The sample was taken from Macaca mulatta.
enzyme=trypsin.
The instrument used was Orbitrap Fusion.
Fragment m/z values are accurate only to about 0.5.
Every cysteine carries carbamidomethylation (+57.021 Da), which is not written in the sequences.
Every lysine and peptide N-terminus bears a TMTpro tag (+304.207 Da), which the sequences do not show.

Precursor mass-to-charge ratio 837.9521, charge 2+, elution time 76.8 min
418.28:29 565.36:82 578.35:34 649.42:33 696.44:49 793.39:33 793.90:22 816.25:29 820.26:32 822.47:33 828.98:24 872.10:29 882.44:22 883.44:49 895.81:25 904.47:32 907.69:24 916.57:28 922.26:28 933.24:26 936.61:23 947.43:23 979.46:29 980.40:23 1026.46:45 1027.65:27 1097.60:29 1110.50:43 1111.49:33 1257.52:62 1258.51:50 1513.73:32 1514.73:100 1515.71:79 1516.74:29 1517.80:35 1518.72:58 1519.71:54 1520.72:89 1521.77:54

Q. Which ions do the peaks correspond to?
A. {"565.36": "y3 +GGK", "696.44": "y4 +M", "882.44": "y5 +W", "1026.46": "y7 +GS", "1097.60": "y8 +A", "1257.52": "y9 +C", "418.28": "b1 +L", "578.35": "b2 +C", "649.42": "b3 +A", "793.39": "b5 +GS", "979.46": "b6 +W", "1110.50": "b7 +M", "828.98": "p-H2O++", "980.40": "b6 isotope", "1027.65": "y7 isotope", "1111.49": "b7 isotope", "1258.51": "y9 isotope"}

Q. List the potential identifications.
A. LCAGSWMGGK - high

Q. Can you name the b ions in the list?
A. b1, b2, b3, b5, b6 and b7.

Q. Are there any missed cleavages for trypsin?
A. No, none.

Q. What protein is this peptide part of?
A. Prostate-specific antigen (KLK3, P33619), residues 197 to 206 (other genes whose proteins hold it: 2).